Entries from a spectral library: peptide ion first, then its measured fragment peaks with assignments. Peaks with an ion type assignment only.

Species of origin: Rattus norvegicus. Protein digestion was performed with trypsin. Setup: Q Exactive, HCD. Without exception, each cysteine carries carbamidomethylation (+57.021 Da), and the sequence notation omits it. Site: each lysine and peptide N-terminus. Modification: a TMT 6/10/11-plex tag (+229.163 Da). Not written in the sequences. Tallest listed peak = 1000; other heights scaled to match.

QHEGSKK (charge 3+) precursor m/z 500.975
230.170   1000 tag ion
572.347   721 y6++
358.228   387 b1
495.287   278 b2
439.297   265 y4++
376.275   262 y1
503.818   217 y5++
624.329   217 b3
330.234   188 a1
110.071   158 immonium H
877.584   84 y4
1006.628   70 y5
Match confidence: good